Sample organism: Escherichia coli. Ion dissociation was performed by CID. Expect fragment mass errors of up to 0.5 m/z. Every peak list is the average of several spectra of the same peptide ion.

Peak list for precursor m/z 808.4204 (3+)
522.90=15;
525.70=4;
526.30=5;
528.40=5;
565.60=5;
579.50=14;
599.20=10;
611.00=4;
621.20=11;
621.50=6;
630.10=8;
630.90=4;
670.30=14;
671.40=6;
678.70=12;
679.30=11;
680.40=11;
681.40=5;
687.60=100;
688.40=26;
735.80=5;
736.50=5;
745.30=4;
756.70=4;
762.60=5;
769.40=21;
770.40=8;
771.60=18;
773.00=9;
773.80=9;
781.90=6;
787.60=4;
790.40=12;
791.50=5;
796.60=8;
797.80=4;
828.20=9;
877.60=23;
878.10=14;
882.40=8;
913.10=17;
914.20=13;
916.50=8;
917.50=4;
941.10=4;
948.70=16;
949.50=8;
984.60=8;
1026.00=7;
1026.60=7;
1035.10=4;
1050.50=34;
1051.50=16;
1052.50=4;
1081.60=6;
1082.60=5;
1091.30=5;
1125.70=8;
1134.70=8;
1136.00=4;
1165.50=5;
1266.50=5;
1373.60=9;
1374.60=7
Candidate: YELHHHVQITDPAIVAAATLSH, very high
Modifications: none
Molecular formula: C109H167N31O32
Calculated mass: 2422.2393 Da
Share of listed intensity explained: 60%
Bond coverage: 14 of 21
Species: Escherichia coli
Residues the ladder does not order: Y1-H4, H6-V7, A18-S21
Peak annotations: y6 at 599.20, y7 +A at 670.30, y8 +V at 769.40, y9 +I at 882.40, y11 +PA at 1050.50, y11^2 at 525.70, y12 +D at 1165.50, y18^2 at 941.10, b5 at 680.40, b7 +HV at 916.50, b8^2 +Q at 522.90, b9^2 +I at 579.50, b10^2 +T at 630.10, b11 +D at 1373.60, b11^2 at 687.60, b12^2 +P at 735.80, b13^2 +A at 771.60, b14^2 +I at 828.20, b15^2 +V at 877.60, b16^2 +A at 913.10, b17^2 +A at 948.70, b21^2 at 1134.70, y7+i at 671.40, y8+i at 770.40, b7+i at 917.50, y11+i at 1051.50, b11+i at 1374.60